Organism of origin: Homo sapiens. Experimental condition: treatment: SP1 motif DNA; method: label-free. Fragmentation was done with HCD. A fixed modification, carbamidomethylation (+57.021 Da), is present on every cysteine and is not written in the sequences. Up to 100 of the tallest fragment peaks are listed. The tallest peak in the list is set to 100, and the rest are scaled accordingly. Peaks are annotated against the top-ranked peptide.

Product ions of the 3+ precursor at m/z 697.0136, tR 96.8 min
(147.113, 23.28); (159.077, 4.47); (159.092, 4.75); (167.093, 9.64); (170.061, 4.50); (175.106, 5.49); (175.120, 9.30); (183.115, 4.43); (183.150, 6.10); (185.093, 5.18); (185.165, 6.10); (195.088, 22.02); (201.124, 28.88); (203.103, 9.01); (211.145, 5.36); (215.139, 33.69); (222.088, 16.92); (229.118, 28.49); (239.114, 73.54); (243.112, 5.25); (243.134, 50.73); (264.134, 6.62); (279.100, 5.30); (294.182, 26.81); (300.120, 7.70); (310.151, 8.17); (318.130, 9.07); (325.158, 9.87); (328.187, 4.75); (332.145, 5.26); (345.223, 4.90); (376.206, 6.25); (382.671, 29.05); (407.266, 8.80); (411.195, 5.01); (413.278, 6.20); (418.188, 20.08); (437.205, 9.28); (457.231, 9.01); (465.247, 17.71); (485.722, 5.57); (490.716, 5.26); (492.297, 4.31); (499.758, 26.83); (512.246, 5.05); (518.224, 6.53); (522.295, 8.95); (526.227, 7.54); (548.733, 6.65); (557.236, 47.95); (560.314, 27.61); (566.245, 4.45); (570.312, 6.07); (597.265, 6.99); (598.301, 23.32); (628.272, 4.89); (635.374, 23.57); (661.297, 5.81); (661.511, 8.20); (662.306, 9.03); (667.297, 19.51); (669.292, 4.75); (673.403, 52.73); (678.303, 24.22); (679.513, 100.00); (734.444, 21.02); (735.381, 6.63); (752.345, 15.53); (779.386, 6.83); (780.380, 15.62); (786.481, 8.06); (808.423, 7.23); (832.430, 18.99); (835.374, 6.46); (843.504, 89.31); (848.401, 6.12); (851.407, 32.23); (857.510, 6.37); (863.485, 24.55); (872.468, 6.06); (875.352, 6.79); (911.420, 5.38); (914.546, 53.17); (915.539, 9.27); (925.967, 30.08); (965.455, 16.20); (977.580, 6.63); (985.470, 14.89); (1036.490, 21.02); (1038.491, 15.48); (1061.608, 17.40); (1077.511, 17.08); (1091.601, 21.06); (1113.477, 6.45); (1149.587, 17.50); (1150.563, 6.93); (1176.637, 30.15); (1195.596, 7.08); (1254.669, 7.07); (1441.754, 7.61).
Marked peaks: {"147.113": "y1 +K", "294.182": "y2 +F", "407.266": "y3 +I", "522.295": "y4 +D", "635.374": "y5 +I", "734.444": "y6 +V", "863.485": "y7 +E", "1091.601": "y9 +DL", "1254.669": "y10 +Y", "925.967": "y16 2+", "239.114": "b2 +TH", "310.151": "b3 +A", "411.195": "b4 +T", "512.246": "b5 +T", "325.158": "b6 2+ +H", "382.671": "b7 2+ +N[Deamidated]", "835.374": "b8 +A", "418.188": "b8 2+", "1113.477": "b10 +YD", "557.236": "b10 2+", "678.303": "b12 2+ +LE", "780.380": "y13-H2O 2+", "985.470": "y17-H2O 2+", "490.716": "b9-H2O 2+", "669.292": "b12-H2O 2+", "328.187": "VID internal", "457.231": "DLEV internal"}
Putative peptide: THATTHN[Deamidated]AYDLEVIDIFK
Match confidence: 99%
Other candidates: nothing close
Modified residues: deamidation on N7
Molecular formula: C94H141N23O31
Intensity explained: 31%
Cleavages seen: 16 of 17